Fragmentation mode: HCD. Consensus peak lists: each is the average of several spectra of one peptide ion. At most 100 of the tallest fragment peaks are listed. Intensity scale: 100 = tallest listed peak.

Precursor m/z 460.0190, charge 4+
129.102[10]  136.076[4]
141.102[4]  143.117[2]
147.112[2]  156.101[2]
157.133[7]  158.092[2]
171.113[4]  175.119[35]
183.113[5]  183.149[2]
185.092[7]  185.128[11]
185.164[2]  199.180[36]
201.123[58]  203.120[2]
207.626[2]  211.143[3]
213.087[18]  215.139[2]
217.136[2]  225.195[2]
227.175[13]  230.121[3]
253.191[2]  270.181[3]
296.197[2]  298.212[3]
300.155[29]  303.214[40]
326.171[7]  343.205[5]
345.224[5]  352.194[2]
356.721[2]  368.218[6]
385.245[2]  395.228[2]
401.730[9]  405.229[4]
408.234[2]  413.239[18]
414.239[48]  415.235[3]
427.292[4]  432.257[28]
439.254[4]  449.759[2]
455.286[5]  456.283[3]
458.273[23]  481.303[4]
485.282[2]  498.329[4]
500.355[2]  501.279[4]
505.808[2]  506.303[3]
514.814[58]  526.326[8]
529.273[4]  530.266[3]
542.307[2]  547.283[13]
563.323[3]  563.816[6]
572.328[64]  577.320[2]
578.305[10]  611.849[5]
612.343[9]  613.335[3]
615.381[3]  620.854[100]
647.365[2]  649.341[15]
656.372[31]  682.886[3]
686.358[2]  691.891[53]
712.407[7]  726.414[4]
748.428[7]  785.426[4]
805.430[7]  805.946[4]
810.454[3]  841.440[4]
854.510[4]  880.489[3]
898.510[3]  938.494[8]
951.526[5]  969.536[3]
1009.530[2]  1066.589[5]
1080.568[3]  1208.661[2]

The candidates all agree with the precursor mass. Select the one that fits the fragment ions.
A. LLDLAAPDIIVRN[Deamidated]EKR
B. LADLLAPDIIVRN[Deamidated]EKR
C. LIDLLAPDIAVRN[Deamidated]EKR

Select A (LLDLAAPDIIVRN[Deamidated]EKR). Tally of matched b and y ions: 18 for A, 16 for B and 11 for C.

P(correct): 99%
Peak labels: [(620.854, "y(10) 2+"), (572.328, "y(9) 2+"), (514.814, "y(8) 2+"), (691.891, "y(12) 2+"), (414.239, "y(10) 3+"), (303.214, "y(2)"), (199.180, "a(2)"), (175.119, "y(1)"), (656.372, "y(11) 2+"), (300.155, "DLA internal"), (432.257, "y(3)"), (458.273, "y(7) 2+"), (213.087, "PD internal"), (413.239, "LDLA internal"), (227.175, "b(2)"), (547.283, "y(4)"), (185.128, "LA internal"), (612.343, "y(10)-NH3 2+"), (401.730, "y(6) 2+"), (526.326, "b(5)"), (157.133, "LA-CO internal"), (748.428, "y(13) 2+"), (326.171, "PDI internal"), (185.092, "PD-CO internal"), (563.816, "y(9)-NH3 2+"), (611.849, "y(10)-H2O 2+"), (455.286, "b(4)"), (498.329, "a(5)"), (427.292, "a(4)"), (785.426, "y(6)-NH3"), (439.254, "PDII internal"), (805.946, "y(14) 2+"), (529.273, "y(4)-H2O"), (506.303, "y(8)-NH3 2+"), (898.510, "y(7)-NH3"), (682.886, "y(12)-H2O 2+"), (456.283, "b(4) 13C"), (563.323, "y(9)-H2O 2+"), (647.365, "y(11)-H2O 2+"), (686.358, "y(5)-NH3"), (158.092, "y(1)-NH3"), (352.194, "y(5) 2+"), (449.759, "y(7)-NH3 2+"), (207.626, "y(3)-H2O 2+"), (505.808, "y(8)-H2O 2+")]